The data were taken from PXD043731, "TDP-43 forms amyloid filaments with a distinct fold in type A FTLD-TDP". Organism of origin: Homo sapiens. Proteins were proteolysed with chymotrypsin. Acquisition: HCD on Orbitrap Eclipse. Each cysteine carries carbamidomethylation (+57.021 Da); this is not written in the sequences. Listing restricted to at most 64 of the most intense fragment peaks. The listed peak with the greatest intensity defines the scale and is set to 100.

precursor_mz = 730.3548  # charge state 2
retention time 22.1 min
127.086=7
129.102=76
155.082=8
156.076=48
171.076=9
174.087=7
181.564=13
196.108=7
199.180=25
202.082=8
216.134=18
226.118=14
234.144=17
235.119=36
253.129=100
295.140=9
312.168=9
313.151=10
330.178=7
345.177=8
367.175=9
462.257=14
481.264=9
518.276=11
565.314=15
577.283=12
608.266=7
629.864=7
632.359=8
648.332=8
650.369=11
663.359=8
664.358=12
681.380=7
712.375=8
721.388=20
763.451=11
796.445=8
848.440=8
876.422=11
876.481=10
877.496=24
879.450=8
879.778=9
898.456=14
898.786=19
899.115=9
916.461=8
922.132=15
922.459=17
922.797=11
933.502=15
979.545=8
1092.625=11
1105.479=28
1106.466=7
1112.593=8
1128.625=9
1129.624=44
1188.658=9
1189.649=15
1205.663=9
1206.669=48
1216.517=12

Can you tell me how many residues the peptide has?
A total of 13 residues.

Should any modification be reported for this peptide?
None to report.

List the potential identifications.
LLQNDNNADVESK [99%]

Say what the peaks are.
129.102 (y1-H2O) | 1105.479 (y10) | 199.180 (a2) | 216.134 (y2-H2O) | 234.144 (y2) | 462.257 (y4) | 1216.517 (y11-NH3) | 577.283 (y5) | 876.422 (y8) | 648.332 (y6) | 345.177 (y3-H2O) | 608.266 (y11-H2O++)

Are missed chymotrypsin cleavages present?
Missed cleavage count: 2; located after L1 and L2.

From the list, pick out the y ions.
y2, y4, y5, y6, y8 and y10.

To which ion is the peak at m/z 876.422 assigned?
The peak at m/z 876.422 is assigned to y8, which represents the last 8 residues (NNADVESK), charge 1+.